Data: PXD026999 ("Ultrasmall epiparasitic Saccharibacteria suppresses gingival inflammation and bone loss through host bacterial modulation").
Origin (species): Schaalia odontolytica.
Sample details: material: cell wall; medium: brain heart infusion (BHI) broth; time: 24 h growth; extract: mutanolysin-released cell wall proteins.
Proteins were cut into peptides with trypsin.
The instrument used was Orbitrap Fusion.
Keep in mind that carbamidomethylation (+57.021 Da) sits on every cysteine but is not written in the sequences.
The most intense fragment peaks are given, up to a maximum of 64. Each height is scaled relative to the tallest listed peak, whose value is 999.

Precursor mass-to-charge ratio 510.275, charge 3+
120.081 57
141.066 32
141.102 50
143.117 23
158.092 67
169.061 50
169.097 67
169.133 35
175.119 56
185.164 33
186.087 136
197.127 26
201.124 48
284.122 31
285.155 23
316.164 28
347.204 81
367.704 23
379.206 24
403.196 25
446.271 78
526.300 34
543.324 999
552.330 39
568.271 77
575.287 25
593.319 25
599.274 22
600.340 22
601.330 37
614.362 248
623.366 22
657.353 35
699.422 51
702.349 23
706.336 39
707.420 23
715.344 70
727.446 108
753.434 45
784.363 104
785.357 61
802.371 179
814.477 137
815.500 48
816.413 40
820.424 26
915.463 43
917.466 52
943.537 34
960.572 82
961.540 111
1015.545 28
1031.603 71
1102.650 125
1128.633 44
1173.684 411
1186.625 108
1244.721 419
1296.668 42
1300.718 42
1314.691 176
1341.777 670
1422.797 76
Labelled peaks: 543.324 [y5] | 614.362 [y6] | 802.371 [b8] | 814.477 [y8] | 186.087 [b2] | 961.540 [y9] | 727.446 [y7] | 784.363 [b8-H2O] | 347.204 [y3] | 446.271 [y4] | 568.271 [b6] | 715.344 [b7] | 169.097 [int(PA)] | 158.092 [a2] | 120.081 [imm. F] | 175.119 [y1] | 169.061 [b2-NH3] | 141.102 [int(PA-CO)] | 201.124 [int(SL)] | 915.463 [b9] | 169.133 [int(PV-CO)] | 526.300 [y5-NH3] | 943.537 [y9-H2O] | 284.122 [int(DPA)] | 316.164 [int(PAF)] | 197.127 [int(PV)] | 403.196 [int(PAFS)] | 285.155 [b3]
Leading candidate: GQVDPAFSLAPVATR
Chance of being right: 0.99
PTMs: none
Chemical formula: C68H109N19O21
Calculated mass: 1527.8045 Da
Explained intensity: 49%
Protein's organism: Schaalia odontolytica
Neutral mass: 1527.803 Da
Stretches of unproven order: G1-Q2, D4-A6, A13-T14